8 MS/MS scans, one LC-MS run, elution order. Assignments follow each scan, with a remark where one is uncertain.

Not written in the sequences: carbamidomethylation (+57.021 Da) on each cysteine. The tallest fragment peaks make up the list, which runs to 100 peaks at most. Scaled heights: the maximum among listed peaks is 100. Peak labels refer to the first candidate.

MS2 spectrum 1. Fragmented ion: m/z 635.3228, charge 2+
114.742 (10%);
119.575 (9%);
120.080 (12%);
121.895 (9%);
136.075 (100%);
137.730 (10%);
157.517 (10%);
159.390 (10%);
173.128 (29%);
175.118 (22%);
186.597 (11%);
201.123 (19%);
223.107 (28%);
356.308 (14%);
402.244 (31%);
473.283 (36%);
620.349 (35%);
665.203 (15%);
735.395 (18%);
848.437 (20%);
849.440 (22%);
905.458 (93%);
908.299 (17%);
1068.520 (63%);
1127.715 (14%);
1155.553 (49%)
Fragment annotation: 175.118 y1 +R, 402.244 y3 +LN, 473.283 y4 +A, 620.349 y5 +F, 848.437 y7 +NN, 905.458 y8 +G, 1068.520 y9 +Y, 1155.553 y10 +S, 201.123 b2 +IS, 173.128 a2, 120.080 immonium F, 136.075 immonium Y, 849.440 y7 isotope
ID: ISYGNNFALNR isolated at M+1
Reliability: 99%
Theoretical neutral mass: 1267.6309 Da
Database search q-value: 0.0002
Protein: Anti-FecI sigma factor, FecR (Fjoh_0149, A5FNN1)
Position in protein: 110-120

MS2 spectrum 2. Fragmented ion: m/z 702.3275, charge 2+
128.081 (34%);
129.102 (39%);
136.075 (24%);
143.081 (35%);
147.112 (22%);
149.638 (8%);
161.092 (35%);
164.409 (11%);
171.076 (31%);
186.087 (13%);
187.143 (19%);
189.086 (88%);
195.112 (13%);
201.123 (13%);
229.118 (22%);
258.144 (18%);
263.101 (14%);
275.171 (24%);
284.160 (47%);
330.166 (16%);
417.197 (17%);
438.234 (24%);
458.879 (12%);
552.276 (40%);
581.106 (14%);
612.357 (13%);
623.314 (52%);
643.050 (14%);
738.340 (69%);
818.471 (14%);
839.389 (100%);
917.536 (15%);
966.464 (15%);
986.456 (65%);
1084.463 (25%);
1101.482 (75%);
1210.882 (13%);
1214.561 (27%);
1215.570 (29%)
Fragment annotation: 147.112 y1 +K, 275.171 y2 +Q, 438.234 y3 +Y, 552.276 y4 +N, 623.314 y5 +A, 738.340 y6 +D, 839.389 y7 +T, 986.456 y8 +F, 1101.482 y9 +D, 1214.561 y10 +L, 189.086 b2 +ST, 417.197 b4 +LD, 129.102 y1-H2O, 258.144 y2-NH3, 1084.463 y9-NH3, 171.076 b2-H2O, 284.160 b3-H2O, 161.092 a2, 186.087 internal AN, 201.123 internal LD-CO, 229.118 internal LD, 263.101 internal DF, 330.166 internal TLD, 136.075 immonium Y, 1215.570 y10 isotope
ID: STLDFTDANYQK isolated at M+1
Reliability: 99%
Theoretical neutral mass: 1401.6412 Da
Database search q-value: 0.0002
Protein: Peptidase family M14-like protein (Fjoh_2612, A5FGM7)
Position in protein: 307-318

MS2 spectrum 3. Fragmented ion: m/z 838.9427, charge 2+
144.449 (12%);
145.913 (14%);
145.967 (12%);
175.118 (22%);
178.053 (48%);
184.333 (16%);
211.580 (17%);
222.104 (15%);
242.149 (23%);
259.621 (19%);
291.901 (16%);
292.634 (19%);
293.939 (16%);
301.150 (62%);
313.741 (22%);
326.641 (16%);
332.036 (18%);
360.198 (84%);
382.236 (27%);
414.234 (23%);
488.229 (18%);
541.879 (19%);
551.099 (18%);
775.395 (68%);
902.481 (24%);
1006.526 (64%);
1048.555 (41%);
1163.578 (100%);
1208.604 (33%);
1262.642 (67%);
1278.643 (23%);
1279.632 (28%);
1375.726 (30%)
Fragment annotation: 175.118 y1 +R, 360.198 y3 +GQ, 1048.555 y9, 1163.578 y10 +D, 1262.642 y11 +V, 1375.726 y12 +L, 301.150 b3 +TAQ, 414.234 b4 +L, 775.395 b7 +VDF, 242.149 internal QL
ID: TAQLVDFNAKLDGQR isolated at M+1
Reliability: 99%
Theoretical neutral mass: 1674.8689 Da
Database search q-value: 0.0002
Protein: Peptidase subfamily M23B-like protein (Fjoh_1067, A5FL26)
Position in protein: 162-176

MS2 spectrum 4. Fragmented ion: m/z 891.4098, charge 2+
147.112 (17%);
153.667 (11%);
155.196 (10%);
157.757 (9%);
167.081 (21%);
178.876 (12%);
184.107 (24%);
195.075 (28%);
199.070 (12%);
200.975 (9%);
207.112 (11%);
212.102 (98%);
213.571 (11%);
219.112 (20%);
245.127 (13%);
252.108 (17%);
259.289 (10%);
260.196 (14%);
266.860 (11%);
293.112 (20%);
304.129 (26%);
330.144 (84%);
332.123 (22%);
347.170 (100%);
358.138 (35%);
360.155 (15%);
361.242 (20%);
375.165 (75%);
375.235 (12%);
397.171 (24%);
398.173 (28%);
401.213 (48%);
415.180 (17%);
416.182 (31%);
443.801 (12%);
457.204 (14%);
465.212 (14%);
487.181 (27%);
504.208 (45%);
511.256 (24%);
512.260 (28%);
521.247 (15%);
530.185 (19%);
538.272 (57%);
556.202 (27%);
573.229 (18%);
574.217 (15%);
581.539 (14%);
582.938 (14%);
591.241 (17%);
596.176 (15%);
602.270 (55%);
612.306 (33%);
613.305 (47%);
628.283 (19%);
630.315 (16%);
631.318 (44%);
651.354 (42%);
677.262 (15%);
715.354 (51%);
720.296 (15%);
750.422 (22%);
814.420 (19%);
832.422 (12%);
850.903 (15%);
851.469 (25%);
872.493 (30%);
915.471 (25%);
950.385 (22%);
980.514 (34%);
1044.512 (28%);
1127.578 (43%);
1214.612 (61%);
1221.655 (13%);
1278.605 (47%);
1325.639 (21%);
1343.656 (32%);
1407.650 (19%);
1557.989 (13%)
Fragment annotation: 147.112 y1 +K, 465.212 y4 +NGM[Oxidation], 602.270 y5 +H, 715.354 y6 +L, 814.420 y7 +V, 915.471 y8 +T, 1044.512 y9 +E, 1278.605 y11 +SF, 1407.650 y12 +E, 212.102 b2 +[Delta:H(2)C(2)]-QG, 375.165 b3 +Y, 504.208 b4 +E, 591.241 b5 +S, 401.213 y4-CH4SO, 538.272 y5-CH4SO, 651.354 y6-CH4SO, 750.422 y7-CH4SO, 851.469 y8-CH4SO, 980.514 y9-CH4SO, 1127.578 y10-CH4SO, 1214.612 y11-CH4SO, 1343.656 y12-CH4SO, 195.075 b2-NH3, 358.138 b3-NH3, 487.181 b4-NH3, 573.229 b5-H2O, 574.217 b5-NH3, 720.296 b6-H2O, 950.385 b8-H2O, 184.107 a2, 347.170 a3
ID: [Delta:H(2)C(2)]-QGYESFETVLHNGM[Oxidation]K
Reliability: 90%
Theoretical neutral mass: 1780.8090 Da
Precursor mass error: -2.2 ppm
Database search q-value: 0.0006
Protein: Beta-lactamase domain protein (Fjoh_4881, A5FA92)
Position in protein: 243-257

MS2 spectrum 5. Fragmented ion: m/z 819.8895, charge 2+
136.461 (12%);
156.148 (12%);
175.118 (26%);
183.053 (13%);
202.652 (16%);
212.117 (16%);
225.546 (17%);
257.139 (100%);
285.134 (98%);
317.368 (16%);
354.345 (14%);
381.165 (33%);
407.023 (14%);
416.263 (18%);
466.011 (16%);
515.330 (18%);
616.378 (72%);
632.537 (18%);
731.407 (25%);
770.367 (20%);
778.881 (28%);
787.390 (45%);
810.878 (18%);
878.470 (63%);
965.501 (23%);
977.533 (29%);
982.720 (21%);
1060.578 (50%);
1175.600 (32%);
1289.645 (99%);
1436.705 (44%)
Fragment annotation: 175.118 y1 +R, 416.263 y3 +IQ, 515.330 y4 +V, 616.378 y5 +T, 731.407 y6 +D, 878.470 y7 +F, 977.533 y8 +V, 285.134 b2 +HF, 1060.578 y9-CH4SO, 1175.600 y10-CH4SO, 1289.645 y11-CH4SO, 381.165 b3-H2O, 257.139 a2, 787.390 prec-CH4SO²⁺, 810.878 prec-NH3²⁺
ID: HFNDM[Oxidation]VFDTVIQR isolated at M+1
Reliability: 99%
Theoretical neutral mass: 1636.7668 Da
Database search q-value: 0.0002
Protein: Cobyrinic acid a,c-diamide synthase (Fjoh_0202, A5FNH7)
Position in protein: 203-215

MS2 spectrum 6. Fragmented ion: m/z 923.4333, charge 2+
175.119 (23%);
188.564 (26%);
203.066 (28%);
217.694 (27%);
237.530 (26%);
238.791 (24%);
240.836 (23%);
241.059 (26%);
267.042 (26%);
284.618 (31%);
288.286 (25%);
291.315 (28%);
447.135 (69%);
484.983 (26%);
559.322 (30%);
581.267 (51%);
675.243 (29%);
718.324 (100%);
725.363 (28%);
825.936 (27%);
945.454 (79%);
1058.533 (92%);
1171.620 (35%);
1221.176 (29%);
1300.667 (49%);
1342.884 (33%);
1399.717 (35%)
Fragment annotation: none made
ID: unidentified

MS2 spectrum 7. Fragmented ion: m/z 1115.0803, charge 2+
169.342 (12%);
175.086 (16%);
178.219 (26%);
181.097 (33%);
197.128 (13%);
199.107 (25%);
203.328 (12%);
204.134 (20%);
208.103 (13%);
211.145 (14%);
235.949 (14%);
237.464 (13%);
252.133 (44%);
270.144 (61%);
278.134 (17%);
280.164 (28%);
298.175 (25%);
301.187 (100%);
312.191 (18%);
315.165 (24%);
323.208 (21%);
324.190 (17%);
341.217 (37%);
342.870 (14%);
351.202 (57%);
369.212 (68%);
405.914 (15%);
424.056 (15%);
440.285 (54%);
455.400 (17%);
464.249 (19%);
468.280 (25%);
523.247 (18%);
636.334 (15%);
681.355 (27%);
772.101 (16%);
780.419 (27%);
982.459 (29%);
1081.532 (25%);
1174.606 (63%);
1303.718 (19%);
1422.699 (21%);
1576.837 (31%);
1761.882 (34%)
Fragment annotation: 204.134 y2 +GK, 301.187 y3 +P, 464.249 y4 +Y, 982.459 y8, 1081.532 y9 +V, 1422.699 y12 +NNI, 1761.882 y15 +PLE, 270.144 b3 +APT, 369.212 b4 +V, 468.280 b5 +V, 252.133 b3-H2O, 351.202 b4-H2O, 341.217 a4, 440.285 a5, 181.097 internal PT-H2O, 197.128 internal VP, 199.107 internal PT, 211.145 internal PL, 280.164 internal PTV-H2O, 298.175 internal PTV, 315.165 internal VTN, 681.355 internal PLENNI
ID: APTVVPLENNIVTNW[Oxidation]TYPGK
Reliability: 35%

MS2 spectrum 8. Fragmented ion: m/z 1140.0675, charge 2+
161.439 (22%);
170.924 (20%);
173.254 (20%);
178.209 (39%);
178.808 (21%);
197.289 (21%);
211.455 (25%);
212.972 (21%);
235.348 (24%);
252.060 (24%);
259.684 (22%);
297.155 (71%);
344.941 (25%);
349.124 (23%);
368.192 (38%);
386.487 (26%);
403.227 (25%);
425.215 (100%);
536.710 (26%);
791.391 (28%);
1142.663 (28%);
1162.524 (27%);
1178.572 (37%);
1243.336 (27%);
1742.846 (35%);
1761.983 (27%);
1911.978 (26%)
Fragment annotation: 1178.572 y12, 1911.978 y19, 297.155 b3 +[Delta:H(2)C(2)]-AAQ, 368.192 b4 +A, 425.215 b5 +G
ID: [Delta:H(2)C(2)]-AAQAGIPAFFTPAGYGTEVAEGK
Reliability: 40%

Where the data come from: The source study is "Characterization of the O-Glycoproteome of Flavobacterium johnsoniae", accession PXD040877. Derived from Flavobacterium johnsoniae UW101. The sample: strain: UW101; extract: SDS-PAGE gel bands, trypsin digest. The proteins underwent trypsin digestion. Data were collected on Orbitrap Fusion Lumos.